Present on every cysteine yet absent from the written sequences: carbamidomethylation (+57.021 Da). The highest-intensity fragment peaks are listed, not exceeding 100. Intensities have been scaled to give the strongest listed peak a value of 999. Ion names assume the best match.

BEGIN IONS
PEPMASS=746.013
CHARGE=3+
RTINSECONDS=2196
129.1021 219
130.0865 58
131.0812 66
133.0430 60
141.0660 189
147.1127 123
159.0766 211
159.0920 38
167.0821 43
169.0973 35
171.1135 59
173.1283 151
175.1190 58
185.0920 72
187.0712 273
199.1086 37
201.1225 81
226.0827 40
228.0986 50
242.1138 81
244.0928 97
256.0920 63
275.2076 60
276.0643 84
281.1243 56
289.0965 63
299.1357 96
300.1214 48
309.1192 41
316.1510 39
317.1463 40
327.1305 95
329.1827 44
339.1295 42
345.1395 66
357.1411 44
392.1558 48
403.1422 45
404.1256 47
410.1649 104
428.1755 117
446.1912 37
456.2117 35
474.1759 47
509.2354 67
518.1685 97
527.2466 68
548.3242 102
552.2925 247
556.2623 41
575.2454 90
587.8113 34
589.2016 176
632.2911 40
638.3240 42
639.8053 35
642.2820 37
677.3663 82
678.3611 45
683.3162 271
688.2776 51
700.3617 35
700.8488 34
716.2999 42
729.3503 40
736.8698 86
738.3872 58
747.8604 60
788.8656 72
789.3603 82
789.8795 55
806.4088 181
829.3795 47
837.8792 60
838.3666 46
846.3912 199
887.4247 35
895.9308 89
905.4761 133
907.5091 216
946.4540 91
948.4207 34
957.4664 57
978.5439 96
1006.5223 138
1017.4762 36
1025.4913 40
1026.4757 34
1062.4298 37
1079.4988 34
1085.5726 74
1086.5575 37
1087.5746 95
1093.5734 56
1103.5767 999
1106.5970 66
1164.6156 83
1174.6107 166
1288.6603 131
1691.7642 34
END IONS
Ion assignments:
y1 +K 147.1127
y2 +K 275.2076
y4 +CL 548.3242
y5 +E 677.3663
y6 +E 806.4088
y7 +V 905.4761
y8 +T 1006.5223
y9 +P 1103.5767
y9++ 552.2925
y10 +A 1174.6107
y10++ 587.8113
y11 +N 1288.6603
y14 +DCQ 1691.7642
y14++ 846.3912
y15++ +V 895.9308
y16++ +T 946.4540
y18++ +GT 1025.4913
b2 +AD 187.0712
b3 +G 244.0928
b4 +T 345.1395
b5 +T 446.1912
b10 1062.4298
y1-H2O 129.1021
y1-NH3 130.0865
y9-H2O 1085.5726
y9-NH3 1086.5575
y14-NH3++ 837.8792
b3-H2O 226.0827
b4-H2O 327.1305
b5-H2O 428.1755
b6-H2O 527.2466
b7-H2O 642.2820
a2 159.0766
a4 317.1463
internal AP 169.0973
internal PT-CO 171.1135
internal TV-CO 173.1283
internal PT 199.1086
internal TV 201.1225
internal DC 276.0643
internal CQ 289.0965
internal TVD 316.1510
internal CQN 403.1422
internal DCQ 404.1256
internal CQNA 474.1759
internal DCQN 518.1685
internal PTVEE 556.2623
immonium C(cam) 133.0430
Rank 1: ADGTTVDCQNAPTVEECLKK
Reliability: confident, 99%
Formula: C90H150N26O36S2
Calculated monoisotopic mass: 2235.0147 Da
Bonds covered: 15 of 19
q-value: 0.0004
Neutral mass: 2235.017 Da
Residues the ladder does not order: A1-D2, D7-Q9, C17-L18

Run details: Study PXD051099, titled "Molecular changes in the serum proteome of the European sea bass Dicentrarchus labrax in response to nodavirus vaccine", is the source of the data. Taxonomy: Dicentrarchus labrax. Digestion protease: trypsin. Run on Orbitrap Exploris 480.